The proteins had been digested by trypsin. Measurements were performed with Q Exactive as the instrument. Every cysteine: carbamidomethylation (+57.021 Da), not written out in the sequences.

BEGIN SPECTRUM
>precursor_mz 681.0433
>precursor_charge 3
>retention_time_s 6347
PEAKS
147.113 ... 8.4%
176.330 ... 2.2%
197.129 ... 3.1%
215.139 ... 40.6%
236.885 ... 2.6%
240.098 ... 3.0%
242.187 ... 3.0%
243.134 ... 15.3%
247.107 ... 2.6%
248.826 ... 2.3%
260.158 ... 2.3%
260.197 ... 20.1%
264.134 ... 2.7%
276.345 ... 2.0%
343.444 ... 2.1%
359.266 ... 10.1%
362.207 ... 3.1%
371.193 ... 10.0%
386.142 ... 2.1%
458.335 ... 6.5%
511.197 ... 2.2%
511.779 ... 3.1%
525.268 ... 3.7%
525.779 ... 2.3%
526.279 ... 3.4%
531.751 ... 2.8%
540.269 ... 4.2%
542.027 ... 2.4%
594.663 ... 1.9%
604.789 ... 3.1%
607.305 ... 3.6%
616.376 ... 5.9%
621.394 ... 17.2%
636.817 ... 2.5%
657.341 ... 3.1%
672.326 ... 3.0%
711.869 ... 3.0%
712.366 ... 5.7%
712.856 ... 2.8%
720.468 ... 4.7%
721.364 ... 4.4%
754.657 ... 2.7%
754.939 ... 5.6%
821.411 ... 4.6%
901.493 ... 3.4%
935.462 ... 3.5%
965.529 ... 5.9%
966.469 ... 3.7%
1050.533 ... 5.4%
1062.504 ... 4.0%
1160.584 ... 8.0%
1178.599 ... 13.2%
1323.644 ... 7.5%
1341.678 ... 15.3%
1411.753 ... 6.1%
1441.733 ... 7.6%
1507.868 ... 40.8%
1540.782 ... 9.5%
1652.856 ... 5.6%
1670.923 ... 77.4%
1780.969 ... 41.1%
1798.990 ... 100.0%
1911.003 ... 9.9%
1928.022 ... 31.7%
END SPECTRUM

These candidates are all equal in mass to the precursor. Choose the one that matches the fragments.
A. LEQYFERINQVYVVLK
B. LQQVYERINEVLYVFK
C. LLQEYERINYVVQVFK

Selected: A, LEQYFERINQVYVVLK. Matched b and y ions stand at 14 for A, 3 for B and 3 for C.

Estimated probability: 99%
Labelled peaks: y1 = 147.113; y2 = 260.197; y3 = 359.266; y4 = 458.335; y5 = 621.394; y6 = 720.468; y10^2+ = 616.376; y12 = 1507.868; y13 = 1670.923; y14 = 1798.990; y15 = 1928.022; b2 = 243.134; b3 = 371.193; b7 = 966.469; y2-H2O = 242.187; y14-H2O = 1780.969; y15-NH3 = 1911.003; a2 = 215.139; int. VYV = 362.207